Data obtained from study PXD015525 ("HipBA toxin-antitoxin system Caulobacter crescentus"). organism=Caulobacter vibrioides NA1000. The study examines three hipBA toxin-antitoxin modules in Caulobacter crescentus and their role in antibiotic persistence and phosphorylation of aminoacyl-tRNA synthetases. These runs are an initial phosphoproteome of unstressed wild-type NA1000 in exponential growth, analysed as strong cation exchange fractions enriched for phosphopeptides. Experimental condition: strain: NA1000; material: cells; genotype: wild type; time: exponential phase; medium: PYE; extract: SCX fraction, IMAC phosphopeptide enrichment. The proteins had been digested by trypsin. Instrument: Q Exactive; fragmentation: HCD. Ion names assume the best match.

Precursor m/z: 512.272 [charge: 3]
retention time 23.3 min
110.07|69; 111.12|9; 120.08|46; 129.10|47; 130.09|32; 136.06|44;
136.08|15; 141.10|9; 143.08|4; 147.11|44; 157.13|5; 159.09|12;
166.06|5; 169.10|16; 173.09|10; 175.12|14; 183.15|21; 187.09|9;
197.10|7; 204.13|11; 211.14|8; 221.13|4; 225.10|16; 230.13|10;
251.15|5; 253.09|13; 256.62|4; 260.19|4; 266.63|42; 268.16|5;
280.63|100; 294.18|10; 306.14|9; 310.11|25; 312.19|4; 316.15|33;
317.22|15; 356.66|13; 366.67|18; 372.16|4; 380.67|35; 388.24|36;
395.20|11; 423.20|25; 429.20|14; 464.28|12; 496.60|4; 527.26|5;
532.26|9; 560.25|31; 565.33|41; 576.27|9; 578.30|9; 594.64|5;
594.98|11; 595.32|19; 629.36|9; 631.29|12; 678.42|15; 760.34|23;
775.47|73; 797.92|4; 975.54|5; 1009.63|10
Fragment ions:
Imm-H	110.07
Imm-F	120.08
y1-18	129.10
y1-17	130.09
y1	147.11
PI-28 internal	183.15
PI internal	211.14
a2	225.10
IH internal	251.15
b2	253.09
y2	260.19
b5^2	280.63
PIT-18 internal	294.18
TFG internal	306.14
b3	310.11
PIT internal	312.19
b6^2	316.15
y3	317.22
b7^2	380.67
y7^2	388.24
a4	395.20
b4	423.20
b8^2	429.20
y4	464.28
b10-18^2	527.26
b5	560.25
y5	565.33
b6	631.29
y6	678.42
b7	760.34
y7	775.47
y9	975.54
Peptide call: [+27.9949]-SHGIHAEPITFGLK
Certainty: 85%
PTMs: formylation on the N-terminus; Molecular formula: C70H107N19O20; Matched intensity: 70%; Bonds covered: 12 of 13; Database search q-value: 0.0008; Source protein: Adenylosuccinate lyase (CCNA_02572, A0A0H3CCG5); Residues: 143-156; Protein's organism: Caulobacter vibrioides; Observed mass: 1533.794 Da